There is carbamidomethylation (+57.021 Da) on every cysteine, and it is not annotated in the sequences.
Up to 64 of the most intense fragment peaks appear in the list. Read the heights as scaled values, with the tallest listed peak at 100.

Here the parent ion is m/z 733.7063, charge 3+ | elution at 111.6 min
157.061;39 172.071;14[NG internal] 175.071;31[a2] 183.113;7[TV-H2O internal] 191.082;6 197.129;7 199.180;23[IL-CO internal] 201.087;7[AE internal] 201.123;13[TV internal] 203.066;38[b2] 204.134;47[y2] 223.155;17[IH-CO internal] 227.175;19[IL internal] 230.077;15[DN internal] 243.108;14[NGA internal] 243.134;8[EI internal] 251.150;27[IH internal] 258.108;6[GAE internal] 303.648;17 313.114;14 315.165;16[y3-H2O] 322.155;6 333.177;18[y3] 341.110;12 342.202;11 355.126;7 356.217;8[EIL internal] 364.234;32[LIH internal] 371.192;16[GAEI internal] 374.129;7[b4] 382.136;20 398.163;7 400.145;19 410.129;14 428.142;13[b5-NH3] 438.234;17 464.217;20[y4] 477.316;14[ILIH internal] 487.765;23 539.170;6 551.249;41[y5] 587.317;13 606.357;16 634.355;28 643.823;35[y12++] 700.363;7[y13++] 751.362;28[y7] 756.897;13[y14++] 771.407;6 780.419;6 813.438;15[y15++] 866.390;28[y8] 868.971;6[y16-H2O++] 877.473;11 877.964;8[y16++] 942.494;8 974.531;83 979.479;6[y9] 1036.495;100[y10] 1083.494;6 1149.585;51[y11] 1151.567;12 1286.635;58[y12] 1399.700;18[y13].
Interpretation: SDNGAEILIHIGIDTVSMEGK
P(correct): 99%
Chemical formula: C93H155N25O34S; Precursor mass error: +3.7 ppm; Intensity explained: 67%

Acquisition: The biological material was derived from Streptococcus mutans serotype C. Conditions of this sample: material: cytoplasmic membrane; medium: Terleckyj defined medium; genotype: srtA deletion. The digestion used trypsin. MS used: Q Exactive HF.